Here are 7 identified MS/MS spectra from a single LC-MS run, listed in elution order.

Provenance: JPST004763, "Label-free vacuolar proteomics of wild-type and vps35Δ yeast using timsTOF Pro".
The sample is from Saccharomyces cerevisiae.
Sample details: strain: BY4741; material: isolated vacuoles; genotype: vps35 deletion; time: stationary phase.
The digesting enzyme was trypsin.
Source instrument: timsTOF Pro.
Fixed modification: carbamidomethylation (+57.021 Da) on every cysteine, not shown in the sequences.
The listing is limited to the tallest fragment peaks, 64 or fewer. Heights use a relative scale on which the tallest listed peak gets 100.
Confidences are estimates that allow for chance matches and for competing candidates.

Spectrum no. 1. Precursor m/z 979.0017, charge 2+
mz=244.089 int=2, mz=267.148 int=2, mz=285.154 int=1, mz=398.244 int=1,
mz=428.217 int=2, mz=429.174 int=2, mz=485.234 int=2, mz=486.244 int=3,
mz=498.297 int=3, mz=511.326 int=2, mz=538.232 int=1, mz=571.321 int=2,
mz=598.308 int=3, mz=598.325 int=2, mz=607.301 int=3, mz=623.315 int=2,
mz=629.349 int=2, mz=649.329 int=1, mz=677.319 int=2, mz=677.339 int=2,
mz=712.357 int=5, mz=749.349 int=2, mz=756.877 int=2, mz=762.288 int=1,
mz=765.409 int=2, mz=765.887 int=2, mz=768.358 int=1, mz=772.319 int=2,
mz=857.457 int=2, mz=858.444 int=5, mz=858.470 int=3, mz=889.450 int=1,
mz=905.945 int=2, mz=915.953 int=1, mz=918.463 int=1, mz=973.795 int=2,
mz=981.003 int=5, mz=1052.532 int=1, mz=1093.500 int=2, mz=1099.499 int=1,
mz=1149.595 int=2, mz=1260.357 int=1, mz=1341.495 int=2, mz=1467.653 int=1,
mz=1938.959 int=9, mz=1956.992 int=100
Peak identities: y(4) 498.30, y(5) +M 629.35, y(7) +LD 857.46, y(11) 2+ 623.32, y(14) 2+ +GLN 765.41, b(2) +NE 244.09, b(4) +AL 428.22, b(5) +G 485.23, b(6) +L 598.33, b(7) +N 712.36, b(17) 2+ 905.95, y(14)-NH3 2+ 756.88, b(9)-NH3 889.45, b(12)-H2O 2+ 598.31, p 1956.99
Candidate sequences:
1. NEALGLNPPHGLDMHITK (prob. 99%)

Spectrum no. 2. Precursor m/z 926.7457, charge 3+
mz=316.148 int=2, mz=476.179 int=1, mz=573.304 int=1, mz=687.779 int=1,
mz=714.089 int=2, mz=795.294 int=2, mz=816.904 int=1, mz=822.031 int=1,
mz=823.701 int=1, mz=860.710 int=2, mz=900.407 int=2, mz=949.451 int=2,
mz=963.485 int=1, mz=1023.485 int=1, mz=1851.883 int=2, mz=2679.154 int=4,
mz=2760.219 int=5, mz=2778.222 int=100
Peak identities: y(10) 2+ 573.30, y(15) 2+ 816.90, y(24) 2679.15, b(3) +VTD 316.15, b(4) +C 476.18, b(7) +GDF 795.29, p 2778.22
Candidate sequences:
1. VTDCGDFSYTDLDGSVSDHQGLYVK (prob. 90%)

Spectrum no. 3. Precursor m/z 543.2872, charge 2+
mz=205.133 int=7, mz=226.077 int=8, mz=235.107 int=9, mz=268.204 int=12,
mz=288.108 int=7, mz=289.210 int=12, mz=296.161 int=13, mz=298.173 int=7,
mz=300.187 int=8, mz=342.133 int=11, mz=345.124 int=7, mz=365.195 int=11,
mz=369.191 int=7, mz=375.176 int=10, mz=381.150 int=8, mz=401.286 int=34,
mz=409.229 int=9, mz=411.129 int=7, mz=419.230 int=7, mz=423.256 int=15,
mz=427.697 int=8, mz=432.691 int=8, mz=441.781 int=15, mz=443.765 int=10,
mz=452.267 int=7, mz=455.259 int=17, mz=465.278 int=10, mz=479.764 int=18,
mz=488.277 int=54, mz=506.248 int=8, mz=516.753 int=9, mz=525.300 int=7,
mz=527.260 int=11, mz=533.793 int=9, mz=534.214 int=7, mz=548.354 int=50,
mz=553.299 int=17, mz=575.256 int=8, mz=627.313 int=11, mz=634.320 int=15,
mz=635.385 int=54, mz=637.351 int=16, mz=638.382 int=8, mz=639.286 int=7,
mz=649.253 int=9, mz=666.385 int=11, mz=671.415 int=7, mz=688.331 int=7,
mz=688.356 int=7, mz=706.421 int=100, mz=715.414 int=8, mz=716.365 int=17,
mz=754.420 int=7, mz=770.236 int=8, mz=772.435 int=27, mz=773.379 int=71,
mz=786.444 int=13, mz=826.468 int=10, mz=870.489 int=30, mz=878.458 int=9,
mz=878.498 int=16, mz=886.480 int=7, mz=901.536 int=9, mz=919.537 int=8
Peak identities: y(3) +LLR 401.29, y(4) +F 548.35, y(5) +S 635.39, y(6) +A 706.42, int(ASFL) 419.23
Candidate sequences:
1. ESYASFLLR (prob. 90%)

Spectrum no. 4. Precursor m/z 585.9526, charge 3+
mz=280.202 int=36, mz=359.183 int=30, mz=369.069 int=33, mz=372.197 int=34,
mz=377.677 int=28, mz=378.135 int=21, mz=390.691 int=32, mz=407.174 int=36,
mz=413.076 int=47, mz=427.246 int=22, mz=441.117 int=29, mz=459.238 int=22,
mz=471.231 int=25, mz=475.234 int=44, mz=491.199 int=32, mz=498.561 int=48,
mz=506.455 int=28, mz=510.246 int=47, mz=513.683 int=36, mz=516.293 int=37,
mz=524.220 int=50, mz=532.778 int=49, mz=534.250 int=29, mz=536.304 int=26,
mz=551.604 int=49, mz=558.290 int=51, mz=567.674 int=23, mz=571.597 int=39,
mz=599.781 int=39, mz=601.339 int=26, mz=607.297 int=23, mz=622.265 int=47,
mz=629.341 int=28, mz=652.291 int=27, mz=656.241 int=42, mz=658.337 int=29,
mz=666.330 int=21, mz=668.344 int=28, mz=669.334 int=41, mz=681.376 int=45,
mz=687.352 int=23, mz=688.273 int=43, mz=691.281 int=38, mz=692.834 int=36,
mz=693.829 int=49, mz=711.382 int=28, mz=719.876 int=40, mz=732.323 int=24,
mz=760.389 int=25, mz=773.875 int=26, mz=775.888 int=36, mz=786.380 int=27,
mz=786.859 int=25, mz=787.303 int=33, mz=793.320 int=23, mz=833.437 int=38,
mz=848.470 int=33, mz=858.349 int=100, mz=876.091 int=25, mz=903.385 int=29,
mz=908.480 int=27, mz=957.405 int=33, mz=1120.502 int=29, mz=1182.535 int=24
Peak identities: y(9) 858.35, y(10) +V 957.41, y(13) 2+ +AGL 599.78, y(16) 2+ +LEM 786.38, b(5) 558.29, b(6) +A 629.34, b(16) 2+ 760.39, y(7)-NH3 656.24, b(3)-H2O 280.20, b(7)-H2O 668.34, b(13)-NH3 2+ 666.33, a(6) 601.34
Candidate sequences:
1. ALLEMAGLVGQHQGGGSM (prob. 90%)

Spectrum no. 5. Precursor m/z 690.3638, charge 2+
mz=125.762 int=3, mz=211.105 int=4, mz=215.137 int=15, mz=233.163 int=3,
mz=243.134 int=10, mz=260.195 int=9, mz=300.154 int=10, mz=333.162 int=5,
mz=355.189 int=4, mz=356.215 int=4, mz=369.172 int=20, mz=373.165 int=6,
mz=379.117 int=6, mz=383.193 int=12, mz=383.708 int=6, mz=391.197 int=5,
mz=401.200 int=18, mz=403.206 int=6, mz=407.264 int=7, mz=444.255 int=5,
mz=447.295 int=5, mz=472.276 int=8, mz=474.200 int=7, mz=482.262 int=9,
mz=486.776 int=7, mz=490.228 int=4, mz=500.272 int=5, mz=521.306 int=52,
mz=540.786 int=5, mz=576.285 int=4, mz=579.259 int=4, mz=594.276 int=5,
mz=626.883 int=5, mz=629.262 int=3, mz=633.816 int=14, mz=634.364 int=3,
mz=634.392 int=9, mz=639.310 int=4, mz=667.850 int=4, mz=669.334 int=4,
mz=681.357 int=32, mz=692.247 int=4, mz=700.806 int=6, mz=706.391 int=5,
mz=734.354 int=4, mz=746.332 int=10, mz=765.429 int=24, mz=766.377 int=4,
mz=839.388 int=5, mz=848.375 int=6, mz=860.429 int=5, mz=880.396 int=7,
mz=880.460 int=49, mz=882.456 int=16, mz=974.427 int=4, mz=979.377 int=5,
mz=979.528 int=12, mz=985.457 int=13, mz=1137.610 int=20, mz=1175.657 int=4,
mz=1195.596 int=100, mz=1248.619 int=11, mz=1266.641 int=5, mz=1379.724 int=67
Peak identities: y(2) +LK 260.20, y(3) +F 407.26, y(4) +N 521.31, y(5) +L 634.39, y(6) +M 765.43, y(7) +D 880.46, y(8) +V 979.53, y(9) 2+ +T 540.79, y(10) +G 1137.61, y(11) +E 1266.64, y(11) 2+ 633.82, b(2) +LE 243.13, b(3) +G 300.15, b(4) +T 401.20, b(5) +V 500.27, b(7) +DM 746.33, y(11)-H2O 1248.62, b(4)-H2O 383.19, b(5)-H2O 482.26, a(2) 215.14, a(5) 472.28, p-H2O 2+ 681.36, p 1379.72, int(DMLN) 474.20
Candidate sequences:
1. LEGTVDMLNFLK (prob. 99%)

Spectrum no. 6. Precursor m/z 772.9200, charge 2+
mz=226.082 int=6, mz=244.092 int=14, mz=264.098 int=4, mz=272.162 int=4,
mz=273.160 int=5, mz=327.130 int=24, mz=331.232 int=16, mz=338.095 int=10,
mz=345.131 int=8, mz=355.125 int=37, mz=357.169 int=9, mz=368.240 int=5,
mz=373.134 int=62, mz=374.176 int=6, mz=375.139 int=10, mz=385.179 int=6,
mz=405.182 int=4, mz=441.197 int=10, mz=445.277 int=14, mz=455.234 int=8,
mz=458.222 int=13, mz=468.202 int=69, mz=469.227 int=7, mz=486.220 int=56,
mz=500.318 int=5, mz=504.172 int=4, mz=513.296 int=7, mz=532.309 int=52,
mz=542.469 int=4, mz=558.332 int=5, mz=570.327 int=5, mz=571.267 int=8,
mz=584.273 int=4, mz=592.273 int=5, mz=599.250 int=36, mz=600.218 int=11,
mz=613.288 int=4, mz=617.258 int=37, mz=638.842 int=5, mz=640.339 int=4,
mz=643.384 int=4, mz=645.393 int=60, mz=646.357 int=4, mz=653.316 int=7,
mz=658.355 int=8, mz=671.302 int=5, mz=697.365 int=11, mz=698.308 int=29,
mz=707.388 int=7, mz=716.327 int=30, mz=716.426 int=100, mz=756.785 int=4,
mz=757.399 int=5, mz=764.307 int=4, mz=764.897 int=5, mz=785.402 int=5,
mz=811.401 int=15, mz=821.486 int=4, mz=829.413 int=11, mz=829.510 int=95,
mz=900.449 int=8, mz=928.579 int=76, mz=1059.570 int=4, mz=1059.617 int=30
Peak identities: y(3) +LAK 331.23, y(4) +N 445.28, y(5) +S 532.31, y(6) +L 645.39, y(7) +A 716.43, y(8) +L 829.51, y(9) +V 928.58, y(10) +M 1059.62, b(2) +EN 244.09, b(3) +E 373.13, b(4) +L 486.22, b(5) +M 617.26, b(6) +V 716.33, b(7) +L 829.41, b(8) +A 900.45, b(2)-H2O 226.08, b(3)-H2O 355.13, b(4)-H2O 468.20, b(5)-H2O 599.25, b(6)-H2O 698.31, b(7)-H2O 811.40, a(4) 458.22, int(ALS) 272.16, int(ELM) 374.18
Candidate sequences:
1. ENELMVLALSNLAK (prob. 99%)

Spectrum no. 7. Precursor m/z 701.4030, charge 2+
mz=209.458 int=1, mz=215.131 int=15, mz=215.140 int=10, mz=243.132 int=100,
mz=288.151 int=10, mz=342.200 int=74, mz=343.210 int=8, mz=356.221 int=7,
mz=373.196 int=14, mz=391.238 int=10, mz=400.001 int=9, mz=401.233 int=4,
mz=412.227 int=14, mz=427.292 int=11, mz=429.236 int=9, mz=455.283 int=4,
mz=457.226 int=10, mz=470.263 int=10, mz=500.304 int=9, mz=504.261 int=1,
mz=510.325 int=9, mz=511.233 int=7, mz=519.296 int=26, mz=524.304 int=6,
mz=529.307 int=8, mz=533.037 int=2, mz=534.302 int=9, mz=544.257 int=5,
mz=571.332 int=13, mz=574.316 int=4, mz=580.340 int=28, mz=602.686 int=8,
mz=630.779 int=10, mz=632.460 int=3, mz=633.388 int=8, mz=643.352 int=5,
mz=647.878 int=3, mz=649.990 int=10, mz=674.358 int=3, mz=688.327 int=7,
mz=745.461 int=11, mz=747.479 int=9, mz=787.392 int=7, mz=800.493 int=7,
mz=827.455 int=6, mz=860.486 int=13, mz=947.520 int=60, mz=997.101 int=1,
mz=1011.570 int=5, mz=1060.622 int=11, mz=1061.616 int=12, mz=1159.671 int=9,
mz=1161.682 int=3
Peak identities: y(3) +MLK 391.24, y(4) +Q 519.30, y(6) +LL 745.46, y(7) +D 860.49, y(8) +S 947.52, y(10) +VI 1159.67, y(10) 2+ 580.34, b(2) +LE 243.13, b(3) +V 342.20, b(4) +I 455.28, b(9) 1011.57, y(10)-H2O 2+ 571.33, b(5)-H2O 524.30, a(2) 215.14, a(4) 427.29, int(EVIS) 429.24
Candidate sequences:
1. LEVISDLLQMLK (prob. 99%)